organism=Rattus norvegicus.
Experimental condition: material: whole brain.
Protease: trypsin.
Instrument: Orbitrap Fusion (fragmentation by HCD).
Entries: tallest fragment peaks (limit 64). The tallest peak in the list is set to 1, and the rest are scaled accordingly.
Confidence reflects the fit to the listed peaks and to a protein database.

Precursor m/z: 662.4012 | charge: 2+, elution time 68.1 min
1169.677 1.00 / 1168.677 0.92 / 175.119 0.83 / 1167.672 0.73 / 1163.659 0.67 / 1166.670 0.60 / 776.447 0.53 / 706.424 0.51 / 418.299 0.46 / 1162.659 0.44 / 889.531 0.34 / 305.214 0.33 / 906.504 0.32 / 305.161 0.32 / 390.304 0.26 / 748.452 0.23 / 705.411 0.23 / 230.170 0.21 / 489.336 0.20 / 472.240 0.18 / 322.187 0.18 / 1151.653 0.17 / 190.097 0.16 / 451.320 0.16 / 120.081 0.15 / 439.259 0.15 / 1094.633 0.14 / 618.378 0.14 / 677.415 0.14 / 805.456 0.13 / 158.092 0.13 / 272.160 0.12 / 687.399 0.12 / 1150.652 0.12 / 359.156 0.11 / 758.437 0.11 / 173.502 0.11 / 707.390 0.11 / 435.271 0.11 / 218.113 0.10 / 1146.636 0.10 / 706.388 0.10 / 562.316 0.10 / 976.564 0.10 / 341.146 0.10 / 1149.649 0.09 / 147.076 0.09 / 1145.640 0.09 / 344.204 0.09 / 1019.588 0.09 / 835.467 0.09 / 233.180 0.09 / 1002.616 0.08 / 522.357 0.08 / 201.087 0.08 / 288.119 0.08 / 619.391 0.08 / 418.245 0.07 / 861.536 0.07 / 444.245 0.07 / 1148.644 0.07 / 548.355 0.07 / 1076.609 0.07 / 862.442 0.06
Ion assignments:
m/z 120.081: F immonium
m/z 158.092: y1-NH3+
m/z 175.119: y1+
m/z 272.160: internal-SAL
m/z 288.119: internal-AES
m/z 305.161: y2-NH3+
m/z 305.214: whole tag
m/z 322.187: y2+
m/z 359.156: internal-AESA
m/z 390.304: a1+
m/z 418.299: b1+
m/z 435.271: y3+
m/z 489.336: b2+
m/z 548.355: y4+
m/z 618.378: b3+
m/z 619.391: y5+
m/z 677.415: a4+
m/z 687.399: b4-H2O+
m/z 705.411: b4+
m/z 706.424: y6+
m/z 748.452: a5+
m/z 758.437: b5-H2O+
m/z 776.447: b5+
m/z 835.467: y7+
m/z 861.536: a6+
m/z 889.531: b6+
m/z 906.504: y8+
m/z 1002.616: b7+
Proposed peptide: [TMTpro]-IAESALIFR (prob. 99%)
Modified residues: a TMTpro tag on the N-terminus
Intensity explained: 45%
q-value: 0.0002
Measured neutral mass: 1322.788 Da